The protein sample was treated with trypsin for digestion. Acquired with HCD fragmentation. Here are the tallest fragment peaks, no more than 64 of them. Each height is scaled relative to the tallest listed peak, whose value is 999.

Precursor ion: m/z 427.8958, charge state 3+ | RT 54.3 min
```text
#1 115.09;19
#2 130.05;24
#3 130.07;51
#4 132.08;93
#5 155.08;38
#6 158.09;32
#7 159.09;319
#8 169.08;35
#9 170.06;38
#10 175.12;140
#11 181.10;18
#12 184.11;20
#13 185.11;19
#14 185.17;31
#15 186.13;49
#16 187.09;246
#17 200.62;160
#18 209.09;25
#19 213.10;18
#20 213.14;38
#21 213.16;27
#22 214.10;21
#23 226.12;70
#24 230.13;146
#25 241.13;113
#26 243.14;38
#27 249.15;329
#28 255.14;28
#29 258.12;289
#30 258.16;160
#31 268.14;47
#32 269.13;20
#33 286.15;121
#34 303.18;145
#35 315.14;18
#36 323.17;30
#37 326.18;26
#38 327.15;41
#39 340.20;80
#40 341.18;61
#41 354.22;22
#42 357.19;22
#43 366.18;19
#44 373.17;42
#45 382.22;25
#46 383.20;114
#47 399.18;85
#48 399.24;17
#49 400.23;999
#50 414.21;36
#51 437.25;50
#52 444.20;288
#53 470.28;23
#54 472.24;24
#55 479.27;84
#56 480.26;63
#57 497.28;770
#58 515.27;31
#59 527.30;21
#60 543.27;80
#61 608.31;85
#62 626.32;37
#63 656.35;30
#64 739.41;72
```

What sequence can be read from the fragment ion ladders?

Precursor m/z 427.8958, charge 3+, neutral mass 1280.666 Da.

y ions, from the C-terminus, starting at water plus a proton (19.018):
y1 175.12: +156.10 = R
y ion 303.18: +128.06 = possibly Q, or A + G
y ion 400.23: +97.05 = P
y ion 497.28: +97.05 = P
y ion 626.32: +129.04 = E
y ion 739.41: +113.09 = L/I
Final y -> MH+: 542.26 = a gap (residues unknown)

b ladder, starting at 1.007 for a proton, read from the N-terminus:
b2 258.12: +257.11 = possibly A + W, or E + Q
b3 444.20: +186.08 = W
b4 543.27: +99.07 = V
b5 656.35: +113.08 = L/I

The steps fix (257.11 Da)WVLEPP(128.06 Da)R, where a mass stands for residues that they leave open. L is written for L/I.

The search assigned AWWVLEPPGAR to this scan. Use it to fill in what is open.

257.11 = AW (calculated 257.116)
128.06 = GA (calculated 128.059)
Calculated mass 1280.667 Da; observed 1280.666 Da.

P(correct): 0.99
Fragment assignments:
int. PG: 155.08
y1-NH3: 158.09
immonium W: 159.09
y1: 175.12
int. VL-CO: 185.17
y4²⁺: 200.62
int. VL: 213.16
int. PGA: 226.12
a2: 230.13
y5²⁺: 249.15
b2: 258.12
y3-NH3: 286.15
y3: 303.18
int. PPGA: 323.17
int. WW: 373.17
y4-H2O: 382.22
y4-NH3: 383.20
int. WVL: 399.24
y4: 400.23
b3: 444.20
int. WWV: 472.24
y5-NH3: 480.26
y5: 497.28
b4: 543.27
y6-H2O: 608.31
y6: 626.32
b5: 656.35
y7: 739.41